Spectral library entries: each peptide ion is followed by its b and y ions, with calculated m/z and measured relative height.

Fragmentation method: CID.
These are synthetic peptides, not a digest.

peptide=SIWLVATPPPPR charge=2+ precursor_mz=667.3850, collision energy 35
```
{"mz": 201.123, "i": 1} <b2>
{"mz": 272.172, "i": 1} <y2>
{"mz": 369.224, "i": 4} <y3>
{"mz": 387.203, "i": 2} <b3>
{"mz": 466.277, "i": 6} <y4>
{"mz": 474.287, "i": 1} <y9^2>
{"mz": 500.287, "i": 7} <b4>
{"mz": 563.330, "i": 100} <y5>
{"mz": 567.327, "i": 9} <y10^2>
{"mz": 599.355, "i": 11} <b5>
{"mz": 664.378, "i": 1} <y6>
{"mz": 670.392, "i": 1} <b6>
{"mz": 735.415, "i": 23} <y7>
{"mz": 771.440, "i": 54} <b7>
{"mz": 834.483, "i": 7} <y8>
{"mz": 868.493, "i": 1} <b8>
{"mz": 947.567, "i": 2} <y9>
{"mz": 965.545, "i": 2} <b9>
{"mz": 1062.598, "i": 1} <b10>
{"mz": 1133.647, "i": 1} <y10>
{"mz": 1159.651, "i": 1} <b11>
```

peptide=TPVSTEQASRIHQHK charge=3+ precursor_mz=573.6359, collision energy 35
```
{"mz": 199.108, "i": 8} <b2>
{"mz": 284.172, "i": 2} <y2>
{"mz": 298.176, "i": 11} <b3>
{"mz": 385.208, "i": 5} <b4>
{"mz": 409.741, "i": 1} <y6^2>
{"mz": 412.230, "i": 2} <y3>
{"mz": 453.257, "i": 1} <y7^2>
{"mz": 486.256, "i": 3} <b5>
{"mz": 488.775, "i": 1} <y8^2>
{"mz": 549.289, "i": 2} <y4>
{"mz": 552.805, "i": 7} <y9^2>
{"mz": 585.809, "i": 1} <b11^2>
{"mz": 615.298, "i": 2} <b6>
{"mz": 617.326, "i": 5} <y10^2>
{"mz": 654.339, "i": 2} <b12^2>
{"mz": 662.373, "i": 1} <y5>
{"mz": 667.850, "i": 30} <y11^2>
{"mz": 711.366, "i": 65} <y12^2>
{"mz": 718.368, "i": 7} <b13^2>
{"mz": 743.357, "i": 4} <b7>
{"mz": 760.900, "i": 100} <y13^2>
{"mz": 786.898, "i": 8} <b14^2>
{"mz": 809.426, "i": 11} <y14^2>
{"mz": 814.394, "i": 1} <b8>
{"mz": 818.474, "i": 1} <y6>
{"mz": 901.426, "i": 1} <b9>
{"mz": 905.506, "i": 1} <y7>
{"mz": 976.544, "i": 1} <y8>
{"mz": 1057.527, "i": 1} <b10>
{"mz": 1170.611, "i": 1} <b11>
{"mz": 1435.729, "i": 1} <b13>
```

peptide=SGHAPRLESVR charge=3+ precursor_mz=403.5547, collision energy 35
```
{"mz": 145.061, "i": 1} <b2>
{"mz": 175.119, "i": 7} <y1>
{"mz": 177.082, "i": 1} <b4^2>
{"mz": 181.113, "i": 1} <y3^2>
{"mz": 274.187, "i": 2} <y2>
{"mz": 282.120, "i": 13} <b3>
{"mz": 302.177, "i": 1} <y5^2>
{"mz": 303.659, "i": 4} <b6^2>
{"mz": 353.157, "i": 9} <b4>
{"mz": 361.219, "i": 4} <y3>
{"mz": 424.722, "i": 2} <b8^2>
{"mz": 428.754, "i": 61} <y7^2>
{"mz": 450.210, "i": 1} <b5>
{"mz": 464.272, "i": 100} <y8^2>
{"mz": 468.238, "i": 4} <b9^2>
{"mz": 490.262, "i": 3} <y4>
{"mz": 517.773, "i": 3} <b10^2>
{"mz": 532.802, "i": 17} <y9^2>
{"mz": 561.312, "i": 3} <y10^2>
{"mz": 603.346, "i": 2} <y5>
{"mz": 606.311, "i": 1} <b6>
{"mz": 719.395, "i": 1} <b7>
{"mz": 759.447, "i": 1} <y6>
{"mz": 856.500, "i": 1} <y7>
{"mz": 935.469, "i": 1} <b9>
{"mz": 1034.538, "i": 1} <b10>
```

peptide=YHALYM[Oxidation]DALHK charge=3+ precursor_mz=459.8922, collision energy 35
```
{"mz": 142.589, "i": 1} <y2^2>
{"mz": 147.113, "i": 5} <y1>
{"mz": 151.068, "i": 1} <b2^2>
{"mz": 186.587, "i": 1} <b3^2>
{"mz": 199.132, "i": 3} <y3^2>
{"mz": 234.650, "i": 9} <y4^2>
{"mz": 243.129, "i": 5} <b4^2>
{"mz": 284.172, "i": 26} <y2>
{"mz": 292.164, "i": 4} <y5^2>
{"mz": 301.130, "i": 71} <b2>
{"mz": 324.661, "i": 5} <b5^2>
{"mz": 372.167, "i": 19} <b3>
{"mz": 397.256, "i": 21} <y3>
{"mz": 398.178, "i": 23} <b6^2>
{"mz": 468.293, "i": 14} <y4>
{"mz": 485.251, "i": 11} <b4>
{"mz": 491.210, "i": 6} <b8^2>
{"mz": 503.755, "i": 17} <y8^2>
{"mz": 539.273, "i": 100} <y9^2>
{"mz": 547.752, "i": 3} <b9^2>
{"mz": 583.320, "i": 58} <y5>
{"mz": 607.803, "i": 41} <y10^2>
{"mz": 616.282, "i": 24} <b10^2>
{"mz": 648.314, "i": 46} <b5>
{"mz": 730.355, "i": 10} <y6>
{"mz": 795.349, "i": 2} <b6>
{"mz": 893.419, "i": 7} <y7>
{"mz": 910.376, "i": 6} <b7>
{"mz": 981.413, "i": 2} <b8>
{"mz": 1006.503, "i": 1} <y8>
{"mz": 1077.540, "i": 1} <y9>
{"mz": 1094.498, "i": 3} <b9>
```

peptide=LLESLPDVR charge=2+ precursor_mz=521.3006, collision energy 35
```
{"mz": 175.119, "i": 2} <y1>
{"mz": 227.175, "i": 28} <b2>
{"mz": 243.637, "i": 4} <y4^2>
{"mz": 274.187, "i": 20} <y2>
{"mz": 300.179, "i": 1} <y5^2>
{"mz": 343.695, "i": 1} <y6^2>
{"mz": 356.218, "i": 12} <b3>
{"mz": 389.214, "i": 1} <y3>
{"mz": 408.217, "i": 7} <y7^2>
{"mz": 443.250, "i": 10} <b4>
{"mz": 464.759, "i": 3} <y8^2>
{"mz": 486.267, "i": 100} <y4>
{"mz": 556.334, "i": 46} <b5>
{"mz": 599.351, "i": 11} <y5>
{"mz": 653.387, "i": 1} <b6>
{"mz": 686.383, "i": 36} <y6>
{"mz": 768.414, "i": 8} <b7>
{"mz": 815.426, "i": 85} <y7>
{"mz": 867.482, "i": 1} <b8>
{"mz": 928.510, "i": 2} <y8>
```

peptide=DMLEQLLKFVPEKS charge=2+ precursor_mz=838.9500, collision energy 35
```
{"mz": 234.145, "i": 1} <y2>
{"mz": 247.075, "i": 1} <b2>
{"mz": 360.159, "i": 3} <b3>
{"mz": 363.187, "i": 2} <y3>
{"mz": 460.240, "i": 59} <y4>
{"mz": 474.282, "i": 3} <y8^2>
{"mz": 486.265, "i": 3} <b8^2>
{"mz": 489.201, "i": 4} <b4>
{"mz": 559.309, "i": 10} <y5>
{"mz": 609.334, "i": 4} <b10^2>
{"mz": 617.260, "i": 5} <b5>
{"mz": 659.374, "i": 10} <y11^2>
{"mz": 706.377, "i": 21} <y6>
{"mz": 715.916, "i": 19} <y12^2>
{"mz": 722.381, "i": 7} <b12^2>
{"mz": 730.344, "i": 34} <b6>
{"mz": 781.437, "i": 20} <y13^2>
{"mz": 786.429, "i": 32} <b13^2>
{"mz": 843.428, "i": 16} <b7>
{"mz": 947.556, "i": 16} <y8>
{"mz": 971.523, "i": 9} <b8>
{"mz": 1060.640, "i": 9} <y9>
{"mz": 1118.591, "i": 19} <b9>
{"mz": 1188.699, "i": 7} <y10>
{"mz": 1217.660, "i": 100} <b10>
{"mz": 1314.713, "i": 2} <b11>
{"mz": 1317.741, "i": 6} <y11>
{"mz": 1430.825, "i": 1} <y12>
{"mz": 1443.755, "i": 9} <b12>
{"mz": 1561.866, "i": 1} <y13>
```

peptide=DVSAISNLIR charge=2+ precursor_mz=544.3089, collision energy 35
```
{"mz": 175.119, "i": 1} <y1>
{"mz": 215.103, "i": 20} <b2>
{"mz": 288.203, "i": 24} <y2>
{"mz": 301.685, "i": 1} <y5^2>
{"mz": 302.135, "i": 7} <b3>
{"mz": 358.227, "i": 4} <y6^2>
{"mz": 373.172, "i": 19} <b4>
{"mz": 393.745, "i": 1} <y7^2>
{"mz": 401.287, "i": 6} <y3>
{"mz": 437.261, "i": 32} <y8^2>
{"mz": 486.256, "i": 41} <b5>
{"mz": 515.330, "i": 20} <y4>
{"mz": 573.288, "i": 9} <b6>
{"mz": 602.362, "i": 100} <y5>
{"mz": 687.331, "i": 2} <b7>
{"mz": 715.446, "i": 61} <y6>
{"mz": 786.483, "i": 17} <y7>
{"mz": 800.415, "i": 18} <b8>
{"mz": 873.515, "i": 62} <y8>
{"mz": 913.499, "i": 18} <b9>
{"mz": 972.584, "i": 1} <y9>
```

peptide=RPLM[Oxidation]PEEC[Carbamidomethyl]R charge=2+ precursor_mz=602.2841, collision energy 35
```
{"mz": 175.119, "i": 4} <y1>
{"mz": 254.161, "i": 11} <b2>
{"mz": 297.121, "i": 1} <y4^2>
{"mz": 306.170, "i": 1} <b5^2>
{"mz": 335.150, "i": 90} <y2>
{"mz": 367.245, "i": 2} <b3>
{"mz": 370.692, "i": 1} <b6^2>
{"mz": 419.165, "i": 1} <y6^2>
{"mz": 435.213, "i": 1} <b7^2>
{"mz": 464.192, "i": 21} <y3>
{"mz": 475.707, "i": 1} <y7^2>
{"mz": 514.281, "i": 12} <b4>
{"mz": 515.228, "i": 6} <b8^2>
{"mz": 593.235, "i": 100} <y4>
{"mz": 611.333, "i": 1} <b5>
{"mz": 690.288, "i": 8} <y5>
{"mz": 740.376, "i": 19} <b6>
{"mz": 837.323, "i": 2} <y6>
{"mz": 869.419, "i": 75} <b7>
{"mz": 950.407, "i": 10} <y7>
{"mz": 1029.449, "i": 13} <b8>
{"mz": 1047.460, "i": 20} <y8>
```

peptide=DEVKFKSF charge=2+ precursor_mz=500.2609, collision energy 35
```
{"mz": 166.086, "i": 15} <y1>
{"mz": 245.077, "i": 62} <b2>
{"mz": 253.118, "i": 31} <y2>
{"mz": 310.158, "i": 1} <b5^2>
{"mz": 328.692, "i": 3} <y5^2>
{"mz": 344.145, "i": 16} <b3>
{"mz": 374.205, "i": 2} <b6^2>
{"mz": 378.226, "i": 100} <y6^2>
{"mz": 381.213, "i": 12} <y3>
{"mz": 417.721, "i": 36} <b7^2>
{"mz": 442.747, "i": 24} <y7^2>
{"mz": 472.240, "i": 8} <b4>
{"mz": 528.282, "i": 42} <y4>
{"mz": 619.309, "i": 23} <b5>
{"mz": 656.377, "i": 66} <y5>
{"mz": 747.404, "i": 47} <b6>
{"mz": 755.445, "i": 60} <y6>
{"mz": 834.436, "i": 9} <b7>
{"mz": 884.488, "i": 1} <y7>
```

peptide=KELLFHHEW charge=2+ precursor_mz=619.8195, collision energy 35
```
{"mz": 205.097, "i": 15} <y1>
{"mz": 258.145, "i": 6} <b2>
{"mz": 316.194, "i": 19} <b5^2>
{"mz": 334.140, "i": 4} <y2>
{"mz": 371.229, "i": 8} <b3>
{"mz": 378.167, "i": 8} <y5^2>
{"mz": 453.253, "i": 12} <b7^2>
{"mz": 471.199, "i": 24} <y3>
{"mz": 484.313, "i": 15} <b4>
{"mz": 491.251, "i": 7} <y7^2>
{"mz": 517.775, "i": 100} <b8^2>
{"mz": 555.772, "i": 75} <y8^2>
{"mz": 608.258, "i": 29} <y4>
{"mz": 631.381, "i": 8} <b5>
{"mz": 755.326, "i": 23} <y5>
{"mz": 768.440, "i": 23} <b6>
{"mz": 868.410, "i": 14} <y6>
{"mz": 905.499, "i": 23} <b7>
{"mz": 981.494, "i": 21} <y7>
{"mz": 1034.542, "i": 22} <b8>
{"mz": 1110.537, "i": 21} <y8>
```

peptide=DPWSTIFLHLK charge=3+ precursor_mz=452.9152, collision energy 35
```
{"mz": 147.113, "i": 2} <y1>
{"mz": 199.132, "i": 1} <y3^2>
{"mz": 213.087, "i": 17} <b2>
{"mz": 255.674, "i": 4} <y4^2>
{"mz": 260.197, "i": 5} <y2>
{"mz": 329.208, "i": 37} <y5^2>
{"mz": 385.750, "i": 7} <y6^2>
{"mz": 397.256, "i": 15} <y3>
{"mz": 399.166, "i": 13} <b3>
{"mz": 436.274, "i": 11} <y7^2>
{"mz": 479.790, "i": 45} <y8^2>
{"mz": 486.198, "i": 3} <b4>
{"mz": 510.340, "i": 22} <y4>
{"mz": 549.274, "i": 9} <b9^2>
{"mz": 572.829, "i": 100} <y9^2>
{"mz": 587.246, "i": 10} <b5>
{"mz": 605.816, "i": 3} <b10^2>
{"mz": 621.356, "i": 9} <y10^2>
{"mz": 657.408, "i": 47} <y5>
{"mz": 700.330, "i": 10} <b6>
{"mz": 770.492, "i": 5} <y6>
{"mz": 847.398, "i": 3} <b7>
{"mz": 871.540, "i": 3} <y7>
{"mz": 958.572, "i": 1} <y8>
{"mz": 960.483, "i": 1} <b8>
{"mz": 1097.542, "i": 1} <b9>
```